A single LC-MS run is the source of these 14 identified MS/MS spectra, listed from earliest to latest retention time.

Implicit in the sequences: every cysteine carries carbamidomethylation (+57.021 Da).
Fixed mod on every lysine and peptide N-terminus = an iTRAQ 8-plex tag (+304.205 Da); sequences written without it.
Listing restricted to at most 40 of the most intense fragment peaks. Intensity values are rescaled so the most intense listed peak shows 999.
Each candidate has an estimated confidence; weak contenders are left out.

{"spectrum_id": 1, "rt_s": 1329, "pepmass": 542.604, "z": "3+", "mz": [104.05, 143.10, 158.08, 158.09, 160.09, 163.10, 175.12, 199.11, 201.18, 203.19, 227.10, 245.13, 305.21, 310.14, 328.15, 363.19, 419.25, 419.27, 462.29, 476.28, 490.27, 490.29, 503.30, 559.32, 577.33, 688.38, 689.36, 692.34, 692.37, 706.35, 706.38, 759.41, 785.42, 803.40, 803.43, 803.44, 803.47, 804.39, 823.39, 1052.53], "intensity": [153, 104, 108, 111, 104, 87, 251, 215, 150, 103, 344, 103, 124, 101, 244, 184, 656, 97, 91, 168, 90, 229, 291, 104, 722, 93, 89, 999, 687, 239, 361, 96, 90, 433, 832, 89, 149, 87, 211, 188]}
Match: NASDMPETITSR, 0.99
Ions assigned: b4 at 692.34, y7 at 803.43, b3 at 577.33, b1 at 419.25, y6 at 706.38, internal-PE at 227.10, y1 at 175.12, internal-PET at 328.15, b2 at 490.29, b5 at 823.39, y3 at 363.19, y4 at 476.28, imm M at 104.05, cleaved tag at 305.21, y1-NH3 at 158.09, b3-H2O at 559.32, y2-NH3 at 245.13, a2 at 462.29, y7-H2O at 785.42

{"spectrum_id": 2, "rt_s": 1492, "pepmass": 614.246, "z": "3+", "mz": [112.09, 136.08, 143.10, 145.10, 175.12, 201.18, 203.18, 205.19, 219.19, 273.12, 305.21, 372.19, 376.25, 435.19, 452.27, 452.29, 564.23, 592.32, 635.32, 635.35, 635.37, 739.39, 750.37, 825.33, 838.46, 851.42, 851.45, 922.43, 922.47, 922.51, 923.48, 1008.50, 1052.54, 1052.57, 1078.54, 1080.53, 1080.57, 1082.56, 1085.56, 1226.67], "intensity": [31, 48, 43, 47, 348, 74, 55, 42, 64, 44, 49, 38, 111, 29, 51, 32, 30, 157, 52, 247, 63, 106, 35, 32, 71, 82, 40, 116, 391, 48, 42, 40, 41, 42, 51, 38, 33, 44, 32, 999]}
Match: FCECDNFNCDR, 0.90
Ions assigned: y1 at 175.12, y2-NH3 at 273.12, b1 at 452.29, y6 at 825.33, imm R-NH3 at 112.09, y4 at 564.23

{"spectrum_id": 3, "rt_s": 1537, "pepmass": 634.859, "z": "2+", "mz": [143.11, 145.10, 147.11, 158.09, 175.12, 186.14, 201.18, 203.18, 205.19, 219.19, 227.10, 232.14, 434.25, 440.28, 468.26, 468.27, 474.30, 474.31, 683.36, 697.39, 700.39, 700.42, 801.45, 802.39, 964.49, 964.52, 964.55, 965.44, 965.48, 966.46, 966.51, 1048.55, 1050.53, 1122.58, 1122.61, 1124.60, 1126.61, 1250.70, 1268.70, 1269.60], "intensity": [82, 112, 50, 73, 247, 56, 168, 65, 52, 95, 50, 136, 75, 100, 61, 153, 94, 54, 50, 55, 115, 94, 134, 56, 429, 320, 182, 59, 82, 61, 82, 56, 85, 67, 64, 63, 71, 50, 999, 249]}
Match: YTPESVLR, 0.99
Ions assigned: y1 at 175.12, b1 at 468.27, y7 at 801.45, y6 at 700.39, a1 at 440.28, y4 at 474.30, y1-NH3 at 158.09, y6-NH3 at 683.36

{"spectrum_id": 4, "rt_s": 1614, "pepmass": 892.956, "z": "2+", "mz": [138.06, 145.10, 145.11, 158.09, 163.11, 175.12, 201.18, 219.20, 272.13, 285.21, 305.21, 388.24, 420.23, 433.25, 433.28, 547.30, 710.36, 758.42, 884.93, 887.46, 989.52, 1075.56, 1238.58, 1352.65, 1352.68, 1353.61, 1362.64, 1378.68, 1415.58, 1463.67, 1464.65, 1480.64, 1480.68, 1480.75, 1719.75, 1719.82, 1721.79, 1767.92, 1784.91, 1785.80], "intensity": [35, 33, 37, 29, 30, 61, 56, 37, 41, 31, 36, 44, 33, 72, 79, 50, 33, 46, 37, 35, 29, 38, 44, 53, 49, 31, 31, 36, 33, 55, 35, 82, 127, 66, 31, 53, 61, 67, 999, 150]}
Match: QNYSTEVEAAVNR, 0.90
Ions assigned: prec at 1784.91, b1 at 433.28, y1 at 175.12, y12 at 1352.65, b2 at 547.30, y7 at 758.42, y11 at 1238.58, y2-NH3 at 272.13, cleaved tag at 305.21, y8 at 887.46, y1-NH3 at 158.09

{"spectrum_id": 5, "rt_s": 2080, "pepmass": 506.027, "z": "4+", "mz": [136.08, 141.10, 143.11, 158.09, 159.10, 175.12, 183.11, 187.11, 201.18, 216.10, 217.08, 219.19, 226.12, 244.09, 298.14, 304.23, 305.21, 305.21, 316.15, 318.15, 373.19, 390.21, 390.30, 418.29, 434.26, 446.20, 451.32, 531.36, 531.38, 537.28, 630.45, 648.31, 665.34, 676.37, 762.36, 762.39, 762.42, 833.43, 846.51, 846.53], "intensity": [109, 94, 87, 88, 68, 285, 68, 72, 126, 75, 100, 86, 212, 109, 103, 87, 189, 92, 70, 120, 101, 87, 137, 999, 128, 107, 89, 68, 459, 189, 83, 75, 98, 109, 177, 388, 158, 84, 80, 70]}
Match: LIVTDVNEAPQFSQR, 0.99
Ions assigned: b1 at 418.29, b2 at 531.38, y6 at 762.39, y1 at 175.12, internal-PQ at 226.12, y4 at 537.28, a1 at 390.30, internal-NE at 244.09, internal-EAP at 298.14, y3-NH3 at 373.19, internal-TD at 217.08, y5 at 665.34, cleaved tag at 305.21, y1-NH3 at 158.09, y3 at 390.21, y7 at 833.43, b3 at 630.45, internal-SQ at 216.10, y5-NH3 at 648.31, internal-VTD at 316.15, b5 at 846.53

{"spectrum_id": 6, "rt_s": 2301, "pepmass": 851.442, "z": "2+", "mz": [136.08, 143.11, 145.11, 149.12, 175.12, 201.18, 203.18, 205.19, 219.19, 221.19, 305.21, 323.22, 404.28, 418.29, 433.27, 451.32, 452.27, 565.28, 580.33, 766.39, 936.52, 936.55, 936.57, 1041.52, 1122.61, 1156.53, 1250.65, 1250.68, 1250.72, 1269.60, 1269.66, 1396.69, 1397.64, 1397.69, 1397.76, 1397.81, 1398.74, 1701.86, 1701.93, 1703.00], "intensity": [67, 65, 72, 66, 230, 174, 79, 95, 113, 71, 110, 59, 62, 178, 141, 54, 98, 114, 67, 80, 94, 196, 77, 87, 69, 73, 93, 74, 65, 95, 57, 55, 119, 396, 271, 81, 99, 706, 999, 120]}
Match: QLDFTIDENFR, 0.90
Ions assigned: y1 at 175.12, b1 at 433.27, y4 at 565.28, y10 at 1269.60, y8 at 1041.52, y9 at 1156.53

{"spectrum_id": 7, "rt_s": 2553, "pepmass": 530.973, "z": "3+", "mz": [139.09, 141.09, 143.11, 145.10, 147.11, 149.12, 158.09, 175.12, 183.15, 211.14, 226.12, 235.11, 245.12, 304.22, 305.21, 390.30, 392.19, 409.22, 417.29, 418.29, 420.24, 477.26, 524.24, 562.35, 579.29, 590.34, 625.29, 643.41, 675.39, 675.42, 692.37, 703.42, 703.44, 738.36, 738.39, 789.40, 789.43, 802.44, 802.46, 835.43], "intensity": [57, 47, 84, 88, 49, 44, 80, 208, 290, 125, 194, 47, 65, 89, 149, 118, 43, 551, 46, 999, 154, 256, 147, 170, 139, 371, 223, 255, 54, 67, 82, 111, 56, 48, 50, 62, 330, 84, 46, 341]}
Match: DGLIVPIFQER, 0.99
Ions assigned: b3 at 590.34, y6 at 789.43, b2 at 477.26, y1 at 175.12, a3 at 562.35, b1 at 420.24, cleaved tag at 305.21, y4 at 579.29, b4 at 703.42, y5 at 692.37, y1-NH3 at 158.09

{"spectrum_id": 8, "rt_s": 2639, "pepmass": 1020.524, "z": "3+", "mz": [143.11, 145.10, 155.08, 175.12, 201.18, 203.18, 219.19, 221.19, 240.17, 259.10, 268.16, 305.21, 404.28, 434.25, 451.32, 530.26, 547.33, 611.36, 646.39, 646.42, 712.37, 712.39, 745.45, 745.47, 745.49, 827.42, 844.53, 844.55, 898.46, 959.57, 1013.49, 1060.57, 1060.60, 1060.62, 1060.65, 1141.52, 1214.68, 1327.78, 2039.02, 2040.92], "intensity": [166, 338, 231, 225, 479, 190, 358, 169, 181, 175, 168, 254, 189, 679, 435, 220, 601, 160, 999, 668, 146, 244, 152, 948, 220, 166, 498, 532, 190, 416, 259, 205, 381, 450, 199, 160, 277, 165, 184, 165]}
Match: EIVVVDTPGIFDTEVQDADTCK, 0.99
Ions assigned: b4 at 745.47, b1 at 434.25, b3 at 646.42, b2 at 547.33, b5 at 844.55, b7 at 1060.62, y1 at 451.32, b6 at 959.57, b9 at 1214.68, y6 at 1013.49, cleaved tag at 305.21, y3 at 712.39, internal-PG at 155.08, internal-PGIFD at 530.26, y5 at 898.46, y4 at 827.42, b10 at 1327.78, y2 at 611.36

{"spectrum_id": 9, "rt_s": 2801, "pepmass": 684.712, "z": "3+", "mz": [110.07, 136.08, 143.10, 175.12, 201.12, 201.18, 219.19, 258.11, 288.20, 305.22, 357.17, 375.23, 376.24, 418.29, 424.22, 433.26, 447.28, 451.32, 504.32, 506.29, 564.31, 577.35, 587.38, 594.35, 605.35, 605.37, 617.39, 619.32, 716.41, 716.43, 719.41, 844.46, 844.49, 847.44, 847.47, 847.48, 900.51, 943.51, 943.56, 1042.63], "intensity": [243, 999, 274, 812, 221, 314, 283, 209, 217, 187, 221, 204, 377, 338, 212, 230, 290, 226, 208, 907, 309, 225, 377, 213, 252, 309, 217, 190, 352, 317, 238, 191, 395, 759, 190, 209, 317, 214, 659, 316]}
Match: SGGVNQYVVQEVLSIR, 0.99
Ions assigned: imm Y at 136.08, b3 at 506.29, y1 at 175.12, y8 at 943.56, y7 at 844.49, y5 at 587.38, y6 at 716.43, y9 at 1042.63, b4 at 605.35, b5 at 719.41, internal-VQE at 357.17, y2 at 288.20, y10-H2O++ at 594.35, internal-QE at 258.11, y3 at 375.23, b6 at 847.47, cleaved tag at 305.22

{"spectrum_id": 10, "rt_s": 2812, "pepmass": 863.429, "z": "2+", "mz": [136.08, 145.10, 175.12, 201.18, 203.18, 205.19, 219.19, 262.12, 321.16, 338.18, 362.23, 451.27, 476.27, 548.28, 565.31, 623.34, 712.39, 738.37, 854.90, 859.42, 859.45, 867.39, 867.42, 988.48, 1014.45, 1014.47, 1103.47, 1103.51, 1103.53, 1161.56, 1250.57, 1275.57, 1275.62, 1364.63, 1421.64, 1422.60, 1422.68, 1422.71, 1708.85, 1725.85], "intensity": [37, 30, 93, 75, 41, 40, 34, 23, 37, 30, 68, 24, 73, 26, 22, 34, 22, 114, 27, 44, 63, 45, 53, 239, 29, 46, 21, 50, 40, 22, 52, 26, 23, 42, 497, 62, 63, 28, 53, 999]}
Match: GNFDEFFNLYR, 0.99
Ions assigned: prec at 1725.85, y7 at 988.48, b4 at 738.37, y1 at 175.12, b2 at 476.27, b1 at 362.23, y6 at 859.45, b5 at 867.42, y9 at 1250.57, y8 at 1103.51, b6 at 1014.47, y10 at 1364.63, imm Y at 136.08, y2-NH3 at 321.16, b3 at 623.34, y2 at 338.18, prec-NH3++ at 854.90, y4-NH3 at 548.28, y3 at 451.27, b8 at 1275.62, y5 at 712.39, y4 at 565.31, b7 at 1161.56

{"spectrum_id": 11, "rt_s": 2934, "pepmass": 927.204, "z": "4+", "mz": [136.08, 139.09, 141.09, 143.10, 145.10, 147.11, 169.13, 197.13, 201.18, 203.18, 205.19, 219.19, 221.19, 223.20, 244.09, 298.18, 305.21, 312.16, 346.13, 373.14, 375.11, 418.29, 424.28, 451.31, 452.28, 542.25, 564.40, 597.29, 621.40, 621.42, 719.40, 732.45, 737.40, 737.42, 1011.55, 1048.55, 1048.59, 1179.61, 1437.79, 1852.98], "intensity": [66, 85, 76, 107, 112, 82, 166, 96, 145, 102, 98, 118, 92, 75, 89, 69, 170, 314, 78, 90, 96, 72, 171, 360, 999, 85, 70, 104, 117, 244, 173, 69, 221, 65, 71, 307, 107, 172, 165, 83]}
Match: FPSTPVDMVSDGDIEDQMPVTEDFQGLK, 0.90
Ions assigned: b1 at 452.28, y1 at 451.31, internal-PVD at 312.16, b7 at 1048.55, y3 at 621.42, y10++ at 719.40, b8 at 1179.61, a1 at 424.28, internal-PV-CO at 169.13, y10 at 1437.79, internal-PSTPVD at 597.29, internal-PV at 197.13, internal-DQ at 244.09, internal-PVTED at 542.25, internal-TED at 346.13, y2 at 564.40, internal-TPV at 298.18, y4-NH3 at 732.45, b4 at 737.42

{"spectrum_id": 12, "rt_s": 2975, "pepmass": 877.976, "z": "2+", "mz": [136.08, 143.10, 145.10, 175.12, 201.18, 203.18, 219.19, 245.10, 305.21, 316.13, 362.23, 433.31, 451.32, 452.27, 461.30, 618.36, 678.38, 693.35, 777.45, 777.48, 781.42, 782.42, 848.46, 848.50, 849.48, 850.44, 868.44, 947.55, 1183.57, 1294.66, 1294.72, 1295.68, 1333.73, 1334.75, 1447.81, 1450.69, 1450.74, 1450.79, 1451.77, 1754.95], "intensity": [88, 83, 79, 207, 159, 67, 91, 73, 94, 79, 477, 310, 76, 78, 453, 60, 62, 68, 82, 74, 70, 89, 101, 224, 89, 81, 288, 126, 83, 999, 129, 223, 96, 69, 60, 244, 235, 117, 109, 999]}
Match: GVPLVYEAFNWR, 0.90
Ions assigned: y10 at 1294.66, prec at 1754.95, b1 at 362.23, b2 at 461.30, a2 at 433.31, y1 at 175.12, cleaved tag at 305.21, imm Y at 136.08, y5 at 693.35

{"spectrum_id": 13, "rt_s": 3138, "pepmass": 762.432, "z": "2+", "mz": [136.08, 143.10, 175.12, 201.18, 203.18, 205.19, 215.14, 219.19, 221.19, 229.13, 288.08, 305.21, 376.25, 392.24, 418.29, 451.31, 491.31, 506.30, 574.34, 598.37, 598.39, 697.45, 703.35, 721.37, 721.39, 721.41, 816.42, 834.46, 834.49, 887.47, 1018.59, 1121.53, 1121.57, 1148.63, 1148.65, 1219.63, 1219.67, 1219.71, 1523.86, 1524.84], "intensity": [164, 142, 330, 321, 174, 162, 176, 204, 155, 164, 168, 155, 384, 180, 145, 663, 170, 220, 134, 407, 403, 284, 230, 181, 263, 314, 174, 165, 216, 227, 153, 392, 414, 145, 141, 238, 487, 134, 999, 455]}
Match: ATALIEDIFAR, 0.90
Ions assigned: prec at 1523.86, b1 at 376.25, y1 at 175.12, y4 at 506.30, y2-NH3 at 229.13, b7 at 1018.59, y10 at 1148.63

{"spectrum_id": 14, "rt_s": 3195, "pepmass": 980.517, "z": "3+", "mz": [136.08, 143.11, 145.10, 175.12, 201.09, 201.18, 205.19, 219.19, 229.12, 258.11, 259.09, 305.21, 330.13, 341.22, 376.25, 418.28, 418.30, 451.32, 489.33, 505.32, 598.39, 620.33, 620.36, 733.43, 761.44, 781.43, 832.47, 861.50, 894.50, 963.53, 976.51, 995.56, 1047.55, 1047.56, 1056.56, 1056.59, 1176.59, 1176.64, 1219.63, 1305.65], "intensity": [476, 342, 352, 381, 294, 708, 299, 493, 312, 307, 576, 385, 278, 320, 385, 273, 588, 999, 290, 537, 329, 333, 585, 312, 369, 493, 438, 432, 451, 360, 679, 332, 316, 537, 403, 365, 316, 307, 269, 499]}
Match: TVDLQDAEEAVELVQYAYFK, 0.99
Ions assigned: y1 at 451.32, b6 at 976.51, b3 at 620.36, b7 at 1047.56, b9 at 1305.65, imm Y at 136.08, b5 at 861.50, cleaved tag at 305.21, y3 at 761.44, y5 at 995.56, y2 at 598.39, internal-LVQ at 341.22, b8 at 1176.59, b4 at 733.43, internal-AEE at 330.13

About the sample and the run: Biological source: Felis catus. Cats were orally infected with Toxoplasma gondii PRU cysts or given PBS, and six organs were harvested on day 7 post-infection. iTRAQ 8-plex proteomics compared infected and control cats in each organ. Experimental condition: time: 7 days post-infection. Digestion: trypsin. What were the spectra measured on? TripleTOF 5600.